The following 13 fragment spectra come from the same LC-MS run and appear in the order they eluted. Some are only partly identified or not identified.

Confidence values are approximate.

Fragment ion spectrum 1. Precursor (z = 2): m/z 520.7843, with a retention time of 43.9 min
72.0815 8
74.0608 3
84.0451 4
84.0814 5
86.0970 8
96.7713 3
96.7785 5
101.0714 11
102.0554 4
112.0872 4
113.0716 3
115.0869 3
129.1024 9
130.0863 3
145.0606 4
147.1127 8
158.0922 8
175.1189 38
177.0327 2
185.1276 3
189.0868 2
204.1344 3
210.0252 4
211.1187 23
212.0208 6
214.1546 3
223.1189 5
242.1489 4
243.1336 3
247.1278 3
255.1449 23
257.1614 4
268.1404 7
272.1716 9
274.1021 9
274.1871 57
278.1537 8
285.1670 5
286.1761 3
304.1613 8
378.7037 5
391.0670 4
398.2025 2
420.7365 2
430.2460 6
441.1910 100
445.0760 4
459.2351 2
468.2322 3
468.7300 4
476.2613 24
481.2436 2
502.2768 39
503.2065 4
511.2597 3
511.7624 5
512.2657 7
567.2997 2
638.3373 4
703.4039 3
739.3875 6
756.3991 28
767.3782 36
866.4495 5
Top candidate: (cam)-ARPNAAEVR [tentative, 50%] / anything else [tentative, 50%]
Peak identities:
* 72.0815 = immonium V
* 84.0451 = immonium E-H2O
* 101.0714 = a1
* 102.0554 = immonium E
* 112.0872 = immonium R-NH3
* 158.0922 = y1-NH3
* 175.1189 = y1
* 257.1614 = y2-NH3
* 268.1404 = b2-NH3
* 274.1871 = y2
* 285.1670 = b2
* 378.7037 = y7++
* 512.2657 = prec-NH3++
* 567.2997 = b5
* 638.3373 = b6
* 739.3875 = a7
* 756.3991 = y7
* 767.3782 = b7
* 866.4495 = b8

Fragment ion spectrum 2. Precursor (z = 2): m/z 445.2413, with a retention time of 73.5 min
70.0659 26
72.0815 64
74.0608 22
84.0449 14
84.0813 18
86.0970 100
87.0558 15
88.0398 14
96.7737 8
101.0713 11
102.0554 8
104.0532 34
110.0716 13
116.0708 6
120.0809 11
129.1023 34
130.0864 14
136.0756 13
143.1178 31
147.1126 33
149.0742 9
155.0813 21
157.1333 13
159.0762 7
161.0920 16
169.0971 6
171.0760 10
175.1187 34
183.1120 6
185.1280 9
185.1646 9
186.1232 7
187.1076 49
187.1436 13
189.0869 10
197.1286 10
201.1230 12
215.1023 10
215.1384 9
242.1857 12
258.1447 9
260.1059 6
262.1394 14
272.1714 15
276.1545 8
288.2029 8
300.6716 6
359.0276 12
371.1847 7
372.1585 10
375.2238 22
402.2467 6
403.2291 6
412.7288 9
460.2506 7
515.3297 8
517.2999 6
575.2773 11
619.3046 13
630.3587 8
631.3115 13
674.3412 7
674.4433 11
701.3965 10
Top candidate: TSADILNR [fairly confident, 85%] / anything else [doubtful, 15%]
Modified residues: none
Mass error: +1.7 ppm
Explained intensity: 26%
Termini: one end was not made by the enzyme
Peak identities:
* 74.0608 = a1
* 86.0970 = immonium L/I
* 87.0558 = immonium N
* 88.0398 = immonium D
* 161.0920 = a2
* 171.0760 = b2-H2O
* 175.1187 = y1
* 189.0869 = b2
* 402.2467 = y3
* 515.3297 = y4
* 630.3587 = y5
* 701.3965 = y6

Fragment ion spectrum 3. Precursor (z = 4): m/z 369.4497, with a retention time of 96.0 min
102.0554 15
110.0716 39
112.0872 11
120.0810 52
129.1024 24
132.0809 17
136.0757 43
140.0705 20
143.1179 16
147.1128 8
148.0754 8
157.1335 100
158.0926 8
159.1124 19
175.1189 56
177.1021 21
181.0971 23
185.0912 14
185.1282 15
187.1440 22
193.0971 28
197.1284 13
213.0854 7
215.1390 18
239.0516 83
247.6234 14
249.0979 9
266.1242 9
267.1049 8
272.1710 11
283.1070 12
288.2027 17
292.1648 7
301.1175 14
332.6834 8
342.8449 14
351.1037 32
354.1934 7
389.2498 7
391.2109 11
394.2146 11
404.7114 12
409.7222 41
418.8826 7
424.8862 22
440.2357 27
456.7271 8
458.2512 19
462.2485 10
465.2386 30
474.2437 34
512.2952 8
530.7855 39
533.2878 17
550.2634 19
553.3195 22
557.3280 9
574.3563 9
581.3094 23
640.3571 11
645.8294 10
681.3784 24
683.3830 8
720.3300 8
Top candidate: AIETLEHQLAH(cam)R [leaning, 75%] / anything else [doubtful, 25%]
Peak identities:
* 102.0554 = immonium E
* 110.0716 = immonium H
* 112.0872 = immonium R-NH3
* 157.1335 = a2
* 158.0926 = y1-NH3
* 175.1189 = y1
* 185.1282 = b2
* 332.6834 = y5-NH3++
* 354.1934 = y8+++
* 409.7222 = y6++
* 440.2357 = y3
* 465.2386 = y7-H2O++
* 474.2437 = y7++
* 530.7855 = y8++
* 553.3195 = y4
* 581.3094 = y9++
* 645.8294 = y10++
* 681.3784 = y5

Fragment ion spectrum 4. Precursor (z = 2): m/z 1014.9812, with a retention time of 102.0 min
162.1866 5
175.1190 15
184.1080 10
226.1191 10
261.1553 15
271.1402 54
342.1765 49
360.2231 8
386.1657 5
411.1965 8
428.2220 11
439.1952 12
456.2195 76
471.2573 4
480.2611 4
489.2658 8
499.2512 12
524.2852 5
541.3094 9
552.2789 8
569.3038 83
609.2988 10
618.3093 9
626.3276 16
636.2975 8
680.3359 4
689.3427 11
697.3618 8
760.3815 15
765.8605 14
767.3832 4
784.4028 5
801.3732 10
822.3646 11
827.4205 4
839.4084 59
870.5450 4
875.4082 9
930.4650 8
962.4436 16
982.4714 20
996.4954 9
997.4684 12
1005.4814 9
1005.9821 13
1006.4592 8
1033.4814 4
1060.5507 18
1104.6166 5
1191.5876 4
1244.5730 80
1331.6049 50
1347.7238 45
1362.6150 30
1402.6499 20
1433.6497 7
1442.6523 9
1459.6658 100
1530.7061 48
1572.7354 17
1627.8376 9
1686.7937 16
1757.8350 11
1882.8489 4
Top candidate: LEGQAPAPS(fo)SAAVADASSSER [doubtful, 20%] / LEGQAPAPSS(fo)AAVADASSSER [doubtful, 20%] / anything else [tentative, 60%]
Localization is not certain.
Peak identities for the first candidate:
* 175.1190 = y1
* 471.2573 = a5
* 499.2512 = b5
* 636.2975 = y6
* 765.8605 = y16++
* 801.3732 = y17++
* 822.3646 = y8
* 1005.9821 = prec-H2O++
* 1006.4592 = prec-NH3++
* 1362.6150 = y14
* 1433.6497 = y15
* 1530.7061 = y16

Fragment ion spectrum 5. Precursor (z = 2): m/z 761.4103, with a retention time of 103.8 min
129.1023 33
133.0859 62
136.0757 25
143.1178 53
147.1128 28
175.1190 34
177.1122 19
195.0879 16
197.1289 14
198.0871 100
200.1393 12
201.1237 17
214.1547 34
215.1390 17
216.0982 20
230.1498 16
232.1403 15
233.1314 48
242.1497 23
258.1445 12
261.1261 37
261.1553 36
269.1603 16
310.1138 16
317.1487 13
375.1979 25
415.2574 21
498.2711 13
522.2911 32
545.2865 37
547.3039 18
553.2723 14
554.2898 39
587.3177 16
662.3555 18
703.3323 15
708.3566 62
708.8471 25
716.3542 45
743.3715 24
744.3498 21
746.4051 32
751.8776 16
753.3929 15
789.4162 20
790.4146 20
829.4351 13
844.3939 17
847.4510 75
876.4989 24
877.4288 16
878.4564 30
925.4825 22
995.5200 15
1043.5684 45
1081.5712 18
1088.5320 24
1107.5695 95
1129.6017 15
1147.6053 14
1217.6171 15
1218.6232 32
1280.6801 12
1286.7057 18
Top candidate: (cam)-ALAQGVSAAHIVDGR [doubtful, 25%] / anything else [leaning, 75%]
Peak identities:
* 175.1190 = y1
* 214.1547 = a2
* 232.1403 = y2
* 242.1497 = b2
* 498.2711 = b5
* 925.4825 = y9
* 1081.5712 = y11
* 1280.6801 = y13

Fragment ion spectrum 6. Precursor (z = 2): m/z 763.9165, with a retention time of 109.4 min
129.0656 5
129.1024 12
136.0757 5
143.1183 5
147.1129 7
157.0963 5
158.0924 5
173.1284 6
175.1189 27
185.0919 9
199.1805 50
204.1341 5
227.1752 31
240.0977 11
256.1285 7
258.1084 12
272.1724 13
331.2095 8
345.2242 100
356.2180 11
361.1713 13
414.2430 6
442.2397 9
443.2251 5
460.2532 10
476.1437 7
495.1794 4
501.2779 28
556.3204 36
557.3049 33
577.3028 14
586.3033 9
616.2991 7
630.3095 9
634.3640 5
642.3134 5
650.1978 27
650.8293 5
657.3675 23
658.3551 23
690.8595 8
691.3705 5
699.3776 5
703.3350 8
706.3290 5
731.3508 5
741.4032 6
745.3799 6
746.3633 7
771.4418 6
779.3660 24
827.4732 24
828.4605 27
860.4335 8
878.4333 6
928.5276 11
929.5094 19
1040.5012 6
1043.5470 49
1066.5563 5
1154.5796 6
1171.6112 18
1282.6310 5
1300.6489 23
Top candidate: LIEQNTGLTPQ(deam)GVR [fairly confident, 95%]
Modified residues: deamidation on Q11
Mass error: +5.5 ppm
Explained intensity: 49%
Peak identities:
* 129.1024 = int GV-CO
* 157.0963 = int GV
* 158.0924 = y1-NH3
* 175.1189 = y1
* 199.1805 = a2
* 227.1752 = b2
* 240.0977 = int EQ-H2O
* 258.1084 = int EQ
* 331.2095 = y3
* 356.2180 = b3
* 442.2397 = y4-H2O
* 443.2251 = y4-NH3
* 460.2532 = y4
* 557.3049 = y5
* 577.3028 = y11-H2O++
* 586.3033 = y11++
* 642.3134 = y12-NH3++
* 650.8293 = y12++
* 658.3551 = y6
* 699.3776 = b6
* 771.4418 = y7
* 828.4605 = y8
* 929.5094 = y9
* 1043.5470 = y10
* 1154.5796 = y11-NH3
* 1171.6112 = y11
* 1282.6310 = y12-H2O
* 1300.6489 = y12

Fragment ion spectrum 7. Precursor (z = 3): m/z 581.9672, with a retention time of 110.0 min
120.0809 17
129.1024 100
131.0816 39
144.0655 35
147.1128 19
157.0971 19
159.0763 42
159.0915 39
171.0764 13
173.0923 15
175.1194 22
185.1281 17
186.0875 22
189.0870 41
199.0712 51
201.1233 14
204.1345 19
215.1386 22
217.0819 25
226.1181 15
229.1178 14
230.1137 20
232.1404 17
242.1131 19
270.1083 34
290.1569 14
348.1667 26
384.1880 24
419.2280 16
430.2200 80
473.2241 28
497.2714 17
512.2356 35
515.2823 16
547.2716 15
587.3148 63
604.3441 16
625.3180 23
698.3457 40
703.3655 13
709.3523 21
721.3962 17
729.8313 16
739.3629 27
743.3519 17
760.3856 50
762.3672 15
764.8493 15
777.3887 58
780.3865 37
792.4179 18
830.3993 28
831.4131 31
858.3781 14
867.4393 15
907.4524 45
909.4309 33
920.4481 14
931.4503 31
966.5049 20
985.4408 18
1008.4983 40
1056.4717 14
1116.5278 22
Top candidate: SAATALIGQTNT(fo)PASGGAK [fairly confident, 85%] / anything else [doubtful, 15%]
Modified residues: formylation on T12
Mass error: -0.1 ppm
Explained intensity: 30%
Peak identities:
* 129.1024 = y1-H2O
* 131.0816 = a2
* 147.1128 = y1
* 159.0763 = b2
* 186.0875 = int GGA
* 201.1233 = y2-NH3
* 230.1137 = b3
* 384.1880 = b5-H2O
* 419.2280 = y5
* 497.2714 = b6-H2O
* 515.2823 = b6
* 587.3148 = y7
* 698.3457 = y8-H2O
* 830.3993 = y9
* 931.4503 = y10
* 1116.5278 = y12

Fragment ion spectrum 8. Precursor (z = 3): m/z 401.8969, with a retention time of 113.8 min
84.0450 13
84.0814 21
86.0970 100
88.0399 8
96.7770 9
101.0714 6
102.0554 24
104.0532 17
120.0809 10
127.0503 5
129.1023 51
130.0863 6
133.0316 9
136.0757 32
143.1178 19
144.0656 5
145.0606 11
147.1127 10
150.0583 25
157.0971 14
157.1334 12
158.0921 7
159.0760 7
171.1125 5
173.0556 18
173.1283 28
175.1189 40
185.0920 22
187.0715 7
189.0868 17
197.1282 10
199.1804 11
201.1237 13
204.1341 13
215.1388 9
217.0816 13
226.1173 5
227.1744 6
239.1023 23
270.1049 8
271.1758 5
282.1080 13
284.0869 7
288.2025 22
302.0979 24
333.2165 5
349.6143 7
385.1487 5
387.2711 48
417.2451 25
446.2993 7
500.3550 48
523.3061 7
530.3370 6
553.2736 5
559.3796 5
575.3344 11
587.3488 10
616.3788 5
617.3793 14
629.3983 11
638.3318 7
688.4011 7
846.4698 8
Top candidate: GVSLGTTGIGGVGK at M+1 [confident, 98%]
Modified residues: none
Explained intensity: 27%
Peak identities:
* 84.0814 = immonium K-NH3
* 86.0970 = immonium L/I
* 129.1023 = a2
* 130.0863 = y1-NH3
* 147.1127 = y1
* 157.0971 = b2
* 204.1341 = y2
* 226.1173 = b3-H2O
* 417.2451 = y5
* 587.3488 = y7
* 688.4011 = y8
* 846.4698 = y10

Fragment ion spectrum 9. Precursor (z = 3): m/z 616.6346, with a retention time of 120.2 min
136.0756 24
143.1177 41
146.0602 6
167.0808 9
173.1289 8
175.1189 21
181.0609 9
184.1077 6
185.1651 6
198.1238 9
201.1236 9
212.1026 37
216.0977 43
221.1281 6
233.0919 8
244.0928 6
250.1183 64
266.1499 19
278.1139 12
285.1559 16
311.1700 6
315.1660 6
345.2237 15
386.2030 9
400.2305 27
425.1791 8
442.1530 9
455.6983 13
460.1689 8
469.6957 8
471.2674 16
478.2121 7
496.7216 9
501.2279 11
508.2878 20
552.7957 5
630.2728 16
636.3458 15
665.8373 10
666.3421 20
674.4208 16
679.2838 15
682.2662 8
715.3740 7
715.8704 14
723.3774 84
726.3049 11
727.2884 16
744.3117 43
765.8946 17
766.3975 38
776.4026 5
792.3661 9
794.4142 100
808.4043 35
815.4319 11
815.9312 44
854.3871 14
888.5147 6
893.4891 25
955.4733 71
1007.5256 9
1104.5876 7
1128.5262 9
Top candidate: (cam)-LNTDENPNVASQYGIR [leaning, 70%] / anything else [doubtful, 30%]
Peak identities:
* 136.0756 = immonium Y
* 143.1177 = a1
* 175.1189 = y1
* 184.1077 = int NP-CO
* 212.1026 = int NP
* 216.0977 = int NT
* 244.0928 = int EN
* 285.1559 = b2
* 311.1700 = int PNV
* 345.2237 = y3
* 386.2030 = b3
* 460.1689 = int NTDE
* 501.2279 = b4
* 508.2878 = y4
* 552.7957 = y10++
* 630.2728 = b5
* 636.3458 = y5
* 723.3774 = y6
* 726.3049 = b6-H2O
* 727.2884 = b6-NH3
* 744.3117 = b6
* 776.4026 = y7-H2O
* 794.4142 = y7
* 893.4891 = y8
* 1007.5256 = y9
* 1104.5876 = y10

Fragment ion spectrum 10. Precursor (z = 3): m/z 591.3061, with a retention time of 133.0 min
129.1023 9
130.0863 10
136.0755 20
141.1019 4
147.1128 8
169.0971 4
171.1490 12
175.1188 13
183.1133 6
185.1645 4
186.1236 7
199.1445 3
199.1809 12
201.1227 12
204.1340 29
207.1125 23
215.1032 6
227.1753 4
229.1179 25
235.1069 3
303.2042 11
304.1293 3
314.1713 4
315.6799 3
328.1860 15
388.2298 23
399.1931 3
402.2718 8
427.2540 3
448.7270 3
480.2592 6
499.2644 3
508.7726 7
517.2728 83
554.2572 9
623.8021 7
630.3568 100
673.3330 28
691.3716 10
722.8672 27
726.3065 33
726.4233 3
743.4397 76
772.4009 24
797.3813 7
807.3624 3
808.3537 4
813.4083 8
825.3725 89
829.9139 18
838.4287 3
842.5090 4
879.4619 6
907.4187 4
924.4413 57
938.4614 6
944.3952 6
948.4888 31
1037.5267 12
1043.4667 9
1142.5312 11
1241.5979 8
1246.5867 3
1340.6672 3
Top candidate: unknown

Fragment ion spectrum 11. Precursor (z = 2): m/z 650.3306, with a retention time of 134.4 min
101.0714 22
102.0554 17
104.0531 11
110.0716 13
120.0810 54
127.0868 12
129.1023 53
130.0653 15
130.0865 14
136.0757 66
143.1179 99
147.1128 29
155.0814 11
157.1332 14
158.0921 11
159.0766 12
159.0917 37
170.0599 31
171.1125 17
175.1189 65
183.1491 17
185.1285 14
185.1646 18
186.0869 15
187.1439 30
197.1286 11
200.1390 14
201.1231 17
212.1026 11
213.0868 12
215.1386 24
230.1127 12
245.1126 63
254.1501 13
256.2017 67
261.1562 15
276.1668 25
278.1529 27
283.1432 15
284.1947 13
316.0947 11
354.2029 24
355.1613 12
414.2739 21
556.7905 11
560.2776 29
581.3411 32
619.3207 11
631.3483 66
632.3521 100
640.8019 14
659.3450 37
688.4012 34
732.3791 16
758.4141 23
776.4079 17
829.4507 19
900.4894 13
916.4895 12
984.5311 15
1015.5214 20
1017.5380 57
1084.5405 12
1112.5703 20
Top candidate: WPDAAVVAAGADR at M+1 [confident, 99%]
Modified residues: none
Explained intensity: 17%
Peak identities:
* 158.0921 = y1-NH3
* 159.0917 = immonium W
* 175.1189 = y1
* 556.7905 = y12++
* 560.2776 = y6
* 659.3450 = y7
* 758.4141 = y8
* 829.4507 = y9
* 900.4894 = y10
* 1015.5214 = y11
* 1112.5703 = y12

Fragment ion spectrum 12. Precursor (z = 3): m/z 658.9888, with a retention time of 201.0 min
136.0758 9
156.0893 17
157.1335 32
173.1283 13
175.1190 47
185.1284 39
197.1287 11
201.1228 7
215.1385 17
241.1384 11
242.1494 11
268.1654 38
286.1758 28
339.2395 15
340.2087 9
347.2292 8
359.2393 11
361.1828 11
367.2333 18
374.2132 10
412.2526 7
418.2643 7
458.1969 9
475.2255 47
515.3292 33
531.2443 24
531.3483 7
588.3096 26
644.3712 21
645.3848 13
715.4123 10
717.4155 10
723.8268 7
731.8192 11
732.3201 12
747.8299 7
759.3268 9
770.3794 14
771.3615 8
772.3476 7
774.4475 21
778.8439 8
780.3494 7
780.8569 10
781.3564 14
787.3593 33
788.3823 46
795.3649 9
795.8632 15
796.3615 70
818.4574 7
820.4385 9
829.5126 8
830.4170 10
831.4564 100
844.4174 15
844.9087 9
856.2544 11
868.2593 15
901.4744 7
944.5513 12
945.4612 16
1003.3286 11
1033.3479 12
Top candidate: no confident match

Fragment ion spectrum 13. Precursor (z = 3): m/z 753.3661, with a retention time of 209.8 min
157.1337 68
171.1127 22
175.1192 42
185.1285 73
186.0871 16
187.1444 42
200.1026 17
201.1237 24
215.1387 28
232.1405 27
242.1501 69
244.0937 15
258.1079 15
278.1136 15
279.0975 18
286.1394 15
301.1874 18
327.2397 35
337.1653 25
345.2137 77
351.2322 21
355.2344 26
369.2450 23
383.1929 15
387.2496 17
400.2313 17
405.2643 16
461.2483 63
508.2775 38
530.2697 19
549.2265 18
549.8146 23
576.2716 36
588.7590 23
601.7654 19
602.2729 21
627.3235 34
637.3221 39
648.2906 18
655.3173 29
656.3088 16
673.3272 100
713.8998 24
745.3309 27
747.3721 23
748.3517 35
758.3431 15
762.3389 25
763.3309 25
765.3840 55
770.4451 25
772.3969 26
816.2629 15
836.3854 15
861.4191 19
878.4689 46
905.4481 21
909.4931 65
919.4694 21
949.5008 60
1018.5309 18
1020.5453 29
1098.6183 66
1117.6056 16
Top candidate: LAGLLSLDAETTAALQEYPTK + an iron(III) ion in place of three protons (+52.911 Da) (site open) [fairly confident, 90%]
Peak identities:
* 157.1337 = a2
* 185.1285 = b2
* 242.1501 = b3
* 327.2397 = a4
* 345.2137 = y3
* 355.2344 = b4
* 383.1929 = y6++
* 508.2775 = y4
* 637.3221 = y5
* 748.3517 = y6-NH3
* 765.3840 = y6
* 878.4689 = y7
* 949.5008 = y8
* 1020.5453 = y9

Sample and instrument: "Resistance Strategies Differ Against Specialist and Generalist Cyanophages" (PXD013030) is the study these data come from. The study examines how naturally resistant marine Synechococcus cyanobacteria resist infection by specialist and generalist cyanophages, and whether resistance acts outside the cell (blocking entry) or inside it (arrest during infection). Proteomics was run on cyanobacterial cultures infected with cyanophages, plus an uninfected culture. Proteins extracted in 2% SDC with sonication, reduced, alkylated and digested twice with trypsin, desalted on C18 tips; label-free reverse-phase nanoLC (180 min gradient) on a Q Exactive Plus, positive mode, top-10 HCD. Recorded for this sample: organism: Synechococcus; treatment: cyanophage infection. Cleaved with trypsin. MS/MS fragmentation: HCD.